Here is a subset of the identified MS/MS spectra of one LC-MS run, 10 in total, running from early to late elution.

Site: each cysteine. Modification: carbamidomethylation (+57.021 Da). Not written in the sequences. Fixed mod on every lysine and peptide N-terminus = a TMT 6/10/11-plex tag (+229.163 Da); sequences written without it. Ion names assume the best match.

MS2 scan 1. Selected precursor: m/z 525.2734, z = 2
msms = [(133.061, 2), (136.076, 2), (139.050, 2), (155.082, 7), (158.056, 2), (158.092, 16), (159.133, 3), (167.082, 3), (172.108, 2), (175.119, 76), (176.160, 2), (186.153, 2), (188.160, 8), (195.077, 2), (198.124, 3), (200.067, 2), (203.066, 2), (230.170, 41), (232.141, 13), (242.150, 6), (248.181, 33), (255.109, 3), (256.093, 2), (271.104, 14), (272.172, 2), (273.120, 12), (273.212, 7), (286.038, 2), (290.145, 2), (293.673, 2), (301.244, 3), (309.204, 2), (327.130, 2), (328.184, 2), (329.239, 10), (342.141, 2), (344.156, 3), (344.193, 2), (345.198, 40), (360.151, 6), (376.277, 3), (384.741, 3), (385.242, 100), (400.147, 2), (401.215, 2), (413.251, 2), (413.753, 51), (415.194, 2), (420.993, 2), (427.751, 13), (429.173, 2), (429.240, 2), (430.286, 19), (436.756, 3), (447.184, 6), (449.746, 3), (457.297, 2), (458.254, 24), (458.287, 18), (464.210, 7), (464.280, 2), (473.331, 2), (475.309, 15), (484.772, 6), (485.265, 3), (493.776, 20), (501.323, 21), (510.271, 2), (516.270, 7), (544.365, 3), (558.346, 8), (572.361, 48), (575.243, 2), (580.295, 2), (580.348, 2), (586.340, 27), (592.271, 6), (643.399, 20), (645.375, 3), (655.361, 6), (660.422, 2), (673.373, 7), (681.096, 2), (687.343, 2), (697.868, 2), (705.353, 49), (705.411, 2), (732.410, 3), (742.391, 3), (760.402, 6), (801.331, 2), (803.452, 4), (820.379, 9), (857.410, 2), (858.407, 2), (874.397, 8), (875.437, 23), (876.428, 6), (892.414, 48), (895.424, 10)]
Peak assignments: 175.119 y1 +R; 290.145 y2 +D; 464.210 y4 +SS; 592.271 y5 +Q; 705.353 y6 +L; 345.198 b1 +D; 586.340 b3 +LQ; 673.373 b4 +S; 760.402 b5 +S; 875.437 b6 +D; 158.092 y1-NH3; 273.120 y2-NH3; 360.151 y3-NH3; 447.184 y4-NH3; 575.243 y5-NH3; 687.343 y6-H2O; 655.361 b4-H2O; 742.391 b5-H2O; 858.407 b6-NH3; 430.286 a2; 558.346 a3; 645.375 a4; 732.410 a5; 516.270 precursor-H2O^2+; 230.170 tag ion
Possible peptides:
#1 DLQSSDR | 0.99
Mass error: -2.8 ppm
Share of listed intensity explained: 38%
Protein: Glucose-6-phosphate 1-dehydrogenase (G6PD, P11413)
Observed mass: 1048.532 Da

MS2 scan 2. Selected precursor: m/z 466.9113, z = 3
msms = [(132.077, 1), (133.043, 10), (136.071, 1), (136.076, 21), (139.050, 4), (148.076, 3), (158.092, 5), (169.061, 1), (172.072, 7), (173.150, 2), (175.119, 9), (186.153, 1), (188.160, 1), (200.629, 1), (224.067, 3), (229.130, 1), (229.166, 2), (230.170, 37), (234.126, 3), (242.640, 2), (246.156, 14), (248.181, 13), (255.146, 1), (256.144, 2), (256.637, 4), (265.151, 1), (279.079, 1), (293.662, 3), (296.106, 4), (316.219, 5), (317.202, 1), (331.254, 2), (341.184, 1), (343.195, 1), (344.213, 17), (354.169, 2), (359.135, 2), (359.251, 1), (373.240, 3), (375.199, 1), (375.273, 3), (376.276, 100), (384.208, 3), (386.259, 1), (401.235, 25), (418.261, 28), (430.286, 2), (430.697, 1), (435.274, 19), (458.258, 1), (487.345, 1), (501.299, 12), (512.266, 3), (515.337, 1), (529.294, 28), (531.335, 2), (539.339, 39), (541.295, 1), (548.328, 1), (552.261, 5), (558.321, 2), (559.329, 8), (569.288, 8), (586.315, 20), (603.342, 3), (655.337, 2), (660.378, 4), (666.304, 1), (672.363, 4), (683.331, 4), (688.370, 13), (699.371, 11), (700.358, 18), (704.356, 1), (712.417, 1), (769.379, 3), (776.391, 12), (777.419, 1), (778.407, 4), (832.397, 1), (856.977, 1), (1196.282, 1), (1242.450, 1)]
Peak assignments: 376.276 y1 +K; 539.339 y2 +Y; 699.371 y3 +C; 344.213 b1 +N; 401.235 b2 +G; 529.294 b3 +Q; 586.315 b4 +G; 700.358 b5 +N; 359.251 y1-NH3; 384.208 b2-NH3; 512.266 b3-NH3; 569.288 b4-NH3; 683.331 b5-NH3; 316.219 a1; 373.240 a2; 501.299 a3; 558.321 a4; 672.363 a5; 172.072 internal-GN; 133.043 imm. C(cam); 136.076 imm. Y; 230.170 tag ion
Possible peptides:
#1 NGQGNCYK | 0.99
Mass error: -0.5 ppm
Share of listed intensity explained: 63%
Protein: Ribonuclease pancreatic (RNASE1, P07998)
Observed mass: 1397.712 Da

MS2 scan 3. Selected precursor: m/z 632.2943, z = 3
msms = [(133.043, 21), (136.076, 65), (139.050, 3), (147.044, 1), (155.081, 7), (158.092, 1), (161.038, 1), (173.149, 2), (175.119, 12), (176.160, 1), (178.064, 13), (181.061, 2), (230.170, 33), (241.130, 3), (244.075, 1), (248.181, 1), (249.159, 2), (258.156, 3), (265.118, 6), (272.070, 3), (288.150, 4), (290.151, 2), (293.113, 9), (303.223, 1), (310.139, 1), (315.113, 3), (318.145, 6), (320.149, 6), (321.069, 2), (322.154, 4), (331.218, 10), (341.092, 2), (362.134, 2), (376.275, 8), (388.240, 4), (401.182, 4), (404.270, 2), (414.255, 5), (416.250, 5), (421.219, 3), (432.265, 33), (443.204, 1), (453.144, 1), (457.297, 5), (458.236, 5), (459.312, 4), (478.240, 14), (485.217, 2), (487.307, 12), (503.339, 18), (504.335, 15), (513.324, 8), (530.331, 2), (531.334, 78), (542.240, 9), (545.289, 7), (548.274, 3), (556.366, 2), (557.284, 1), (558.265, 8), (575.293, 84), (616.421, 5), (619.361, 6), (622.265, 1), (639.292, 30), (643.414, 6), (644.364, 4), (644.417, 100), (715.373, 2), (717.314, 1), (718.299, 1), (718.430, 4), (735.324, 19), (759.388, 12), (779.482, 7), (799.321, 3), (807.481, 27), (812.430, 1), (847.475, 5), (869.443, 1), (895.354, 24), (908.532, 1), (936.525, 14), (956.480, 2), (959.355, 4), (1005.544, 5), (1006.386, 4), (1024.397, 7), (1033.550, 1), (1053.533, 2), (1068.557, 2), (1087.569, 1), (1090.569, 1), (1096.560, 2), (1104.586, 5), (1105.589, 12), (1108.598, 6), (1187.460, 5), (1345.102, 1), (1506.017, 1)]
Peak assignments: 175.119 y1 +R; 322.154 y2 +M(+15.99); 485.217 y3 +Y; 542.240 y4 +G; 639.292 y5 +P; 320.149 y5^2+; 799.321 y6 +C; 959.355 y7 +C; 331.218 b1 +T; 432.265 b2 +T; 531.334 b3 +V; 644.417 b4 +L; 807.481 b5 +Y; 936.525 b6 +E; 1096.560 b7 +C; 158.092 y1-NH3; 258.156 y2-CH4SO; 421.219 y3-CH4SO; 478.240 y4-CH4SO; 575.293 y5-CH4SO; 622.265 y5-NH3; 288.150 y5-CH4SO^2+; 735.324 y6-CH4SO; 895.354 y7-CH4SO; 1024.397 y8-CH4SO; 1187.460 y9-CH4SO; 414.255 b2-H2O; 513.324 b3-H2O; 303.223 a1; 404.270 a2; 503.339 a3; 616.421 a4; 779.482 a5; 908.532 a6; 1068.557 a7; 155.081 internal-PG; 265.118 internal-YE-CO; 293.113 internal-YE; 315.113 internal-CPG; 318.145 internal-PGY; 321.069 internal-CC; 453.144 internal-YEC; 133.043 imm. C(cam); 136.076 imm. Y; 230.170 tag ion
Possible peptides:
#1 TTVLYECCPGYM(+15.99)R | 0.99
Mass error: -0.8 ppm
Share of listed intensity explained: 77%
Protein: Periostin (POSTN, Q15063)
Observed mass: 1893.861 Da

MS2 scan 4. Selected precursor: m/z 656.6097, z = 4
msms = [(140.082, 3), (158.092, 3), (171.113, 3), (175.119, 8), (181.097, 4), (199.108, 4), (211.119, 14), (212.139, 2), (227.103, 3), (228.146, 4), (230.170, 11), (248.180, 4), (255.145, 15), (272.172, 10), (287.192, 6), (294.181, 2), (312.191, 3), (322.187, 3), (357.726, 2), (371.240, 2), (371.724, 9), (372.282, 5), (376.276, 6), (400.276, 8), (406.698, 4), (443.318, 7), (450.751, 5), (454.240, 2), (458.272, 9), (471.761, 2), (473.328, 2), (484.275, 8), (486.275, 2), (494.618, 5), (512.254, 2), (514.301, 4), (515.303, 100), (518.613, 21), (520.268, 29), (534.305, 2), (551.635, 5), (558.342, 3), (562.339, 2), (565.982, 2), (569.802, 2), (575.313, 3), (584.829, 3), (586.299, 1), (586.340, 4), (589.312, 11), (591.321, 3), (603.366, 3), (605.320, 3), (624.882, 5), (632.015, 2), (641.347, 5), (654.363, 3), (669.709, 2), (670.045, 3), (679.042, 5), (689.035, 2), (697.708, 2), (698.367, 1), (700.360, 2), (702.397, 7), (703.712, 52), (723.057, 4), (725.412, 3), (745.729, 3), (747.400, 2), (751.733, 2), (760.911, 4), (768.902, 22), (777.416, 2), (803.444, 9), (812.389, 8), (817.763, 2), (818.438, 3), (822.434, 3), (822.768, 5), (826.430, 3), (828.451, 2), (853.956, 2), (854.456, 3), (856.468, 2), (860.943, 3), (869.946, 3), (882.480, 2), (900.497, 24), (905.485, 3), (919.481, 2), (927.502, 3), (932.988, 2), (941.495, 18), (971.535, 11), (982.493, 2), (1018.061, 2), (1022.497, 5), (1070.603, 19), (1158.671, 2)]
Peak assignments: 175.119 y1 +R; 272.172 y2 +P; 371.240 y3 +V; 458.272 y4 +S; 589.312 y5 +M; 702.397 y6 +L; 803.444 y7 +T; 900.497 y8 +P; 450.751 y8^2+; 971.535 y9 +A; 486.275 y9^2+; 1070.603 y10 +V; 828.451 y15^2+; 941.495 y17^2+ +PE; 703.712 y19^3+ +AR; 287.192 b1 +G; 400.276 b2 +L; 515.303 b3 +D; 586.340 b4 +A; 371.724 b5^2+ +R; 534.305 b8^2+ +PEV; 584.829 b9^2+ +T; 777.416 b12^2+ +RND; 518.613 b12^3+; 551.635 b13^3+ +V; 575.313 b14^3+ +A; 641.347 b16^3+ +PT; 1018.061 b17^2+ +L; 679.042 b17^3+; 751.733 b19^3+ +MS; 158.092 y1-NH3; 255.145 y2-NH3; 882.480 y8-H2O; 932.988 y17-NH3^2+; 725.412 b5-NH3; 654.363 b10-NH3^2+; 768.902 b12-NH3^2+; 818.438 b13-NH3^2+; 853.956 b14-NH3^2+; 372.282 a2; 558.342 a4; 171.113 internal-VA; 181.097 internal-PT-H2O; 199.108 internal-PT; 227.103 internal-PE; 228.146 internal-AR; 294.181 internal-PTL-H2O; 312.191 internal-PTL; 454.240 internal-ARPE; 230.170 tag ion; 854.456 b14-NH3^2+ M+1
Possible peptides:
#1 GLDARPEVTRNDVAPTLMSVPR | 0.99
Mass error: -0.7 ppm
Share of listed intensity explained: 70%
Protein: Cadherin-1 (CDH1, P12830)
Observed mass: 2622.410 Da

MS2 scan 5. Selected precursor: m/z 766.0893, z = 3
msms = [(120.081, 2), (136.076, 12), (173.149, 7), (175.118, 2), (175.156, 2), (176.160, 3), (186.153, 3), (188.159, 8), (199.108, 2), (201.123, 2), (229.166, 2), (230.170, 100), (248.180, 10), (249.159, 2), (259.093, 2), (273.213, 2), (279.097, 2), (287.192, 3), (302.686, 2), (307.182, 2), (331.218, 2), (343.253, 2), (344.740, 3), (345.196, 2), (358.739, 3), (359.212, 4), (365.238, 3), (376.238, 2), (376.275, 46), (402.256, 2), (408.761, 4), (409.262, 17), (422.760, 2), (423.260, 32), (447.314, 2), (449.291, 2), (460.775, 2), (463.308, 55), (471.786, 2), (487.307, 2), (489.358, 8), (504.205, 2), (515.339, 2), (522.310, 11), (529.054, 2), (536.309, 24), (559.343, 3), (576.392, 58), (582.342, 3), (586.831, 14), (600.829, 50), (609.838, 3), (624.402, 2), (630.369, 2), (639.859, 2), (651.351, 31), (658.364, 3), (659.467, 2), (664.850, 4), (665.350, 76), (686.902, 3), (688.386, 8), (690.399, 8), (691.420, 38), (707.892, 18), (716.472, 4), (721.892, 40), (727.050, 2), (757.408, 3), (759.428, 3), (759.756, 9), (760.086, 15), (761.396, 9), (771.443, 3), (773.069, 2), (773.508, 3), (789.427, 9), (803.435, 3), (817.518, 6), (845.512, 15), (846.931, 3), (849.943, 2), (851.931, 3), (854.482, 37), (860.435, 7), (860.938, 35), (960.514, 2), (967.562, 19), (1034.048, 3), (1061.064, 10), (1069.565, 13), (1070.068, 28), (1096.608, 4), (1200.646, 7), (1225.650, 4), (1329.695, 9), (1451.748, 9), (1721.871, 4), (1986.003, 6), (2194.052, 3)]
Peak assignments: 376.275 y1 +K; 463.308 y2 +S; 576.392 y3 +L; 691.420 y4 +D; 854.482 y5 +Y; 967.562 y6 +L; 1096.608 y7 +E; 1225.650 y8 +E; 1451.748 y10 +PE; 359.212 b1 +E; 716.472 b2 +K; 358.739 b2^2+; 845.512 b3 +E; 423.260 b3^2+; 471.786 b4^2+ +P; 536.309 b5^2+ +E; 1200.646 b6 +E; 600.829 b6^2+; 1329.695 b7 +E; 665.350 b7^2+; 721.892 b8^2+ +L; 860.938 b10^2+ +YD; 960.514 y12-H2O^2+; 851.931 b10-H2O^2+; 331.218 a1; 817.518 a3; 760.086 precursor-H2O^3+; 201.123 internal-LS; 259.093 internal-EE; 279.097 internal-YD; 487.307 internal-KE; 136.076 imm. Y; 230.170 tag ion
Possible peptides:
#1 EKEPEEELYDLSK | 0.99
Mass error: +0.3 ppm
Share of listed intensity explained: 67%
Protein: Fermitin family homolog 3 (FERMT3, Q86UX7)
Observed mass: 2295.246 Da

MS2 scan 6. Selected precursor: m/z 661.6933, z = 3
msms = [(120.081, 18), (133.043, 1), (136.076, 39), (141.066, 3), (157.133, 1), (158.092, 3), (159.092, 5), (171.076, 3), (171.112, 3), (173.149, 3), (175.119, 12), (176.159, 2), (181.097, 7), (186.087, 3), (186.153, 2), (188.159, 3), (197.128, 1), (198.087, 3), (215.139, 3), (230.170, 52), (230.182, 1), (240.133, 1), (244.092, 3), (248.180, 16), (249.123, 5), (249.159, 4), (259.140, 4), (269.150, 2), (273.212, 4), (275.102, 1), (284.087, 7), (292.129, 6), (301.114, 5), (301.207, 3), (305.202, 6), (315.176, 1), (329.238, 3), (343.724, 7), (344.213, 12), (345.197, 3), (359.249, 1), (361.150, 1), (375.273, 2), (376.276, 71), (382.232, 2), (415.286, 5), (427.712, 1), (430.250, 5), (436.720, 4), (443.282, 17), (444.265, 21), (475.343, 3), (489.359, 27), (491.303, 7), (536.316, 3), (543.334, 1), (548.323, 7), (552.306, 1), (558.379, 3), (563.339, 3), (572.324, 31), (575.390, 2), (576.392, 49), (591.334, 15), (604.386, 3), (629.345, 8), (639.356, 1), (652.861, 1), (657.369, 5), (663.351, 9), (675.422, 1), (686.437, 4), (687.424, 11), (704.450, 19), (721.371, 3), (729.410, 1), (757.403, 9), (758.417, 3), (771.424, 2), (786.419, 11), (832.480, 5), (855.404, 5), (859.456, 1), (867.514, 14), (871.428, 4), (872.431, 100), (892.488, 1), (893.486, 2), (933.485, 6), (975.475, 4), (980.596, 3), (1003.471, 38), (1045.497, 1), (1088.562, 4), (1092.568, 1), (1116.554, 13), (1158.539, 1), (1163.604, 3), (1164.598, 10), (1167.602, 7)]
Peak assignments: 376.276 y1 +K; 489.359 y2 +L; 576.392 y3 +S; 704.450 y4 +Q; 867.514 y5 +Y; 980.596 y6 +L; 344.213 b1 +N; 443.282 b2 +V; 572.324 b3 +E; 629.345 b4 +G; 757.403 b5 +Q; 872.431 b6 +D; 1003.471 b7 +M; 1116.554 b8 +L; 359.249 y1-NH3; 558.379 y3-H2O; 686.437 y4-H2O; 687.424 y4-NH3; 343.724 y4-H2O^2+; 855.404 b6-NH3; 415.286 a2; 729.410 a5; 975.475 a7; 1088.562 a8; 158.092 internal-GQ-CO; 186.087 internal-GQ; 244.092 internal-QD; 292.129 internal-YQ; 301.114 internal-GQD; 136.076 imm. Y; 230.170 tag ion
Possible peptides:
#1 NVEGQDMLYQSLK | 0.99
Mass error: +1.6 ppm
Share of listed intensity explained: 66%
Observed mass: 1982.058 Da

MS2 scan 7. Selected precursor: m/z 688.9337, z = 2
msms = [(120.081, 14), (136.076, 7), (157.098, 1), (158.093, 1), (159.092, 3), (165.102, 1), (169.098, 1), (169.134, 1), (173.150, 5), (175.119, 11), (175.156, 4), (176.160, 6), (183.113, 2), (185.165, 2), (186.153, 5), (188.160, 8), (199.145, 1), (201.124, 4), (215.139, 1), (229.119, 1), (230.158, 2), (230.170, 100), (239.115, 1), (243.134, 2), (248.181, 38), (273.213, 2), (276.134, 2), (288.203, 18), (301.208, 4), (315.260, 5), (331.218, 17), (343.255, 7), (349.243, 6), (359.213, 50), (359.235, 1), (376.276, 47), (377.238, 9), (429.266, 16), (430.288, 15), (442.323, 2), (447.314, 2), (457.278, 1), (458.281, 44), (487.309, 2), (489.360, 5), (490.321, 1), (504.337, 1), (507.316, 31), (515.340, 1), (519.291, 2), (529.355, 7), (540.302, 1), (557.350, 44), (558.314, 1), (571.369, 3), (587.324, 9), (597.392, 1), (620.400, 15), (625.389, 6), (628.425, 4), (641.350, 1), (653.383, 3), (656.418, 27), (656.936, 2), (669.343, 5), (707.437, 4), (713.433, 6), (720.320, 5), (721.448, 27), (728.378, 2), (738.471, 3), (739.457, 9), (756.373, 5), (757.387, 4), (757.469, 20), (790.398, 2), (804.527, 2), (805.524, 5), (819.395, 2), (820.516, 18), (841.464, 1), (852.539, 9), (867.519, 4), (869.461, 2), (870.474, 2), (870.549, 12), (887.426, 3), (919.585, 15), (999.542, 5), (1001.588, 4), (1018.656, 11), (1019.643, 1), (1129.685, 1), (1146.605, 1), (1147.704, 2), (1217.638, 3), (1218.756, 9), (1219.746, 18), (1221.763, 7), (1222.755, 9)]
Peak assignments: 376.276 y1 +K; 507.316 y2 +M; 620.400 y3 +L; 721.448 y4 +T; 820.516 y5 +V; 919.585 y6 +V; 1018.656 y7 +V; 359.213 b1 +E; 458.281 b2 +V; 557.350 b3 +V; 656.418 b4 +V; 757.469 b5 +T; 870.549 b6 +L; 1001.588 b7 +M; 739.457 b5-H2O; 852.539 b6-H2O; 331.218 a1; 430.288 a2; 529.355 a3; 628.425 a4; 183.113 internal-VT-H2O; 199.145 internal-VV; 201.124 internal-VT; 215.139 internal-TL; 230.170 tag ion
Possible peptides:
#1 EVVVTLMK | 0.99
Mass error: +1.0 ppm
Share of listed intensity explained: 61%
Protein: Intermembrane lipid transfer protein VPS13C (VPS13C, Q709C8)
Observed mass: 1375.853 Da

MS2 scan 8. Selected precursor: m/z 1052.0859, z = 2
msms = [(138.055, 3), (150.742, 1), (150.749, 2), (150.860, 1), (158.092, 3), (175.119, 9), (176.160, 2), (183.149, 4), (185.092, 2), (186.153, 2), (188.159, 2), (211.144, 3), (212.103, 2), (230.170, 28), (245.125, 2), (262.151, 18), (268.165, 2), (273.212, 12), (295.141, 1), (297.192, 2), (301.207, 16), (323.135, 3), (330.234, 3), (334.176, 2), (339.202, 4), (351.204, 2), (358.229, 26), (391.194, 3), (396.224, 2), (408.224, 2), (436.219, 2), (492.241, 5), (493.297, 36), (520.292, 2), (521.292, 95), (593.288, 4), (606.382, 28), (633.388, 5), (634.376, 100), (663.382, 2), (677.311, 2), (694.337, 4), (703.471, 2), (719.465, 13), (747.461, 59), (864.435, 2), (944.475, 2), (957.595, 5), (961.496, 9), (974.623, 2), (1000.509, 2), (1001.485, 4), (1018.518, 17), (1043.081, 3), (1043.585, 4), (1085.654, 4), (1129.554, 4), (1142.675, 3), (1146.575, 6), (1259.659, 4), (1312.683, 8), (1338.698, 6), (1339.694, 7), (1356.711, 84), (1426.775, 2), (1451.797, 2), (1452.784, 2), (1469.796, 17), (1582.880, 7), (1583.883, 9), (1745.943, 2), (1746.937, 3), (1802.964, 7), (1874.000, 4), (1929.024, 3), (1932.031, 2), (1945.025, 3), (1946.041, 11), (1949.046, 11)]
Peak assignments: 175.119 y1 +R; 262.151 y2 +S; 391.194 y3 +E; 492.241 y4 +T; 593.288 y5 +T; 694.337 y6 +T; 864.435 y8 +GL; 961.496 y9 +P; 1018.518 y10 +G; 1146.575 y11 +Q; 1259.659 y12 +L; 1356.711 y13 +P; 1469.796 y14 +I; 1582.880 y15 +I; 1745.943 y16 +Y; 1802.964 y17 +G; 301.207 b1 +A; 358.229 b2 +G; 521.292 b3 +Y; 634.376 b4 +I; 747.461 b5 +I; 957.595 b7 +PL; 1085.654 b8 +Q; 1142.675 b9 +G; 158.092 y1-NH3; 245.125 y2-NH3; 677.311 y6-NH3; 944.475 y9-NH3; 1000.509 y10-H2O; 1001.485 y10-NH3; 1129.554 y11-NH3; 1338.698 y13-H2O; 1339.694 y13-NH3; 1451.797 y14-H2O; 273.212 a1; 330.234 a2; 493.297 a3; 606.382 a4; 719.465 a5; 1043.081 precursor-H2O^2+; 183.149 internal-IP-CO; 211.144 internal-IP; 212.103 internal-GPG; 268.165 internal-PGL; 334.176 internal-GYI; 339.202 internal-PLQ; 396.224 internal-PLQG; 230.170 tag ion; 1043.585 precursor-H2O^2+ M+1; 1583.883 y15 M+1; 1746.937 y16 M+1
Possible peptides:
#1 AGYIIPLQGPGLTTTESR | 0.99
Mass error: -0.1 ppm
Share of listed intensity explained: 89%
Protein: Lysosomal alpha-glucosidase (GAA, P10253)
Observed mass: 2102.157 Da

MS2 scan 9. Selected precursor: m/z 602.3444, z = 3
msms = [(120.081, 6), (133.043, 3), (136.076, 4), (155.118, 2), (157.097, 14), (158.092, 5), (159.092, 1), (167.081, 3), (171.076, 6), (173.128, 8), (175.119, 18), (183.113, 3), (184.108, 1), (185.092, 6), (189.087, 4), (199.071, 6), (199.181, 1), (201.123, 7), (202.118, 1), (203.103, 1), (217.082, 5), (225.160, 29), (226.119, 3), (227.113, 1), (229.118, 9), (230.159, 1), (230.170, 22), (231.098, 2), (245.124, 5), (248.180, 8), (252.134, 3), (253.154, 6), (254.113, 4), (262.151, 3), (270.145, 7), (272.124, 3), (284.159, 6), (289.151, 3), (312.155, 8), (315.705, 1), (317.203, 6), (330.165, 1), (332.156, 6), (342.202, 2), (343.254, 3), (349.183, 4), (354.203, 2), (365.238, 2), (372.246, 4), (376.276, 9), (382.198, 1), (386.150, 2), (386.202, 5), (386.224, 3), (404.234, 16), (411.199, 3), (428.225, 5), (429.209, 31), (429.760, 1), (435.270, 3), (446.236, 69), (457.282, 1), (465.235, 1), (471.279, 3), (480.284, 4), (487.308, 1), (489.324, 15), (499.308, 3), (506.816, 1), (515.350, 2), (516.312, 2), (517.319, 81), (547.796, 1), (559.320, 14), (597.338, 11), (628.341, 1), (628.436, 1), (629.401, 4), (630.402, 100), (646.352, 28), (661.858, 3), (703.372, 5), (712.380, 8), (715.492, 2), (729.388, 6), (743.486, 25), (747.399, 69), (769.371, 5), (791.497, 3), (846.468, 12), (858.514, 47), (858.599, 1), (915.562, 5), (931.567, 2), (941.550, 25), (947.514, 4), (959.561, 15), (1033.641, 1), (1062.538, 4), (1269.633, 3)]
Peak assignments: 175.119 y1 +R; 262.151 y2 +S; 349.183 y3 +S; 446.236 y4 +P; 559.320 y5 +I; 646.352 y6 +S; 747.399 y7 +T; 846.468 y8 +V; 947.514 y9 +T; 1062.538 y10 +D; 317.203 b1 +S; 404.234 b2 +S; 517.319 b3 +L; 630.402 b4 +L; 743.486 b5 +L; 858.514 b6 +D; 959.561 b7 +T; 158.092 y1-NH3; 245.124 y2-NH3; 332.156 y3-NH3; 428.225 y4-H2O; 429.209 y4-NH3; 628.341 y6-H2O; 729.388 y7-H2O; 386.224 b2-H2O; 499.308 b3-H2O; 941.550 b7-H2O; 489.324 a3; 715.492 a5; 931.567 a7; 157.097 internal-PS-CO; 167.081 internal-PS-H2O; 171.076 internal-TS-H2O; 173.128 internal-SL-CO; 183.113 internal-SL-H2O; 185.092 internal-PS; 189.087 internal-TS; 199.071 internal-DT-H2O; 201.123 internal-SL; 217.082 internal-DT; 229.118 internal-LD; 254.113 internal-PSS-H2O; 272.124 internal-PSS; 312.155 internal-LDT-H2O; 330.165 internal-LDT; 342.202 internal-LLD; 230.170 tag ion
Possible peptides:
#1 SSLLLDTVTSIPSSR | 0.99
Mass error: -1.7 ppm
Share of listed intensity explained: 80%
Protein: Microtubule-associated protein 1A (MAP1A, P78559)
Observed mass: 1804.011 Da

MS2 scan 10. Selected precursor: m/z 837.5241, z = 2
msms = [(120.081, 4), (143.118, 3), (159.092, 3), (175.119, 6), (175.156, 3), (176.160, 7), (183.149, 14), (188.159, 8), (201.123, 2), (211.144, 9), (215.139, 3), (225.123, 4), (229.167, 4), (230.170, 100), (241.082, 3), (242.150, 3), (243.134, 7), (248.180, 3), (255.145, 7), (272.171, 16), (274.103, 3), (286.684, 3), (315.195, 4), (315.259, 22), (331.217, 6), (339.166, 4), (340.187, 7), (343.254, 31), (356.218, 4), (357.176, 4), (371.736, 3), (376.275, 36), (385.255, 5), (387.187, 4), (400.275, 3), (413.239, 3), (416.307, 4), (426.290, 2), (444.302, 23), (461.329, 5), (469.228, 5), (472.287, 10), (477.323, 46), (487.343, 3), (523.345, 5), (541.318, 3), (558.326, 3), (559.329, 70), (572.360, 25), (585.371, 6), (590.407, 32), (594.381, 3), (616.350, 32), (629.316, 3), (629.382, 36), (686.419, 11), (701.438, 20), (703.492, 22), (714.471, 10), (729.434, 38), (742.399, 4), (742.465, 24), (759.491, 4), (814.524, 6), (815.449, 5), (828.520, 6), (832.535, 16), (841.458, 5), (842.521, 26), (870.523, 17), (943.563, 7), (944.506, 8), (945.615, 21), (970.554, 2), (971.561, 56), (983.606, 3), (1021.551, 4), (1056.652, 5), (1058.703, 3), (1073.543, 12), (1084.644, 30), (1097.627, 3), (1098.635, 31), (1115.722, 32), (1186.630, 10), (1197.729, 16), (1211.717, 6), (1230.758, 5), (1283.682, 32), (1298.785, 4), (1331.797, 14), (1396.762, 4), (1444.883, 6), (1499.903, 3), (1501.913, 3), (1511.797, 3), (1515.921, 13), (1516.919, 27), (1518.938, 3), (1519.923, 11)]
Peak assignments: 376.275 y1 +K; 477.323 y2 +T; 590.407 y3 +I; 703.492 y4 +I; 832.535 y5 +E; 945.615 y6 +L; 1058.703 y7 +I; 1115.722 y8 +G; 1230.758 y9 +D; 1331.797 y10 +T; 343.254 b1 +L; 444.302 b2 +T; 559.329 b3 +D; 616.350 b4 +G; 729.434 b5 +I; 842.521 b6 +L; 971.561 b7 +E; 1084.644 b8 +I; 1197.729 b9 +I; 1298.785 b10 +T; 814.524 y5-H2O; 426.290 b2-H2O; 541.318 b3-H2O; 315.259 a1; 416.307 a2; 701.438 a5; 943.563 a7; 1056.652 a8; 828.520 precursor-H2O^2+; 215.139 internal-IT; 225.123 internal-LE-H2O; 243.134 internal-LE; 274.103 internal-TDG; 356.218 internal-ILE; 387.187 internal-TDGI; 413.239 internal-GILE; 230.170 tag ion
Possible peptides:
#1 LTDGILEIITK | 0.99
Mass error: -2.6 ppm
Share of listed intensity explained: 60%
Protein: Tetratricopeptide repeat protein 39A (TTC39A, Q5SRH9)
Observed mass: 1673.034 Da

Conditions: Organism(s): Homo sapiens. Cryo-pulverized tissue lysed in 8 M urea, reduced, alkylated, LysC/trypsin digested, TMT 10-plex labelled, high-pH reversed-phase fractionated (24 fractions), nanoLC C18 50 cm, 180 min gradient, Q Exactive DDA HCD. Experimental condition: material: lung tissue; clinical group: never-smoker lung adenocarcinoma without EGFR or ALK alteration; extract: tryptic peptides, high-pH reversed-phase fraction, global proteome; fraction: 16. Protein digestion was performed with trypsin. Spectra were recorded on Q Exactive using HCD fragmentation.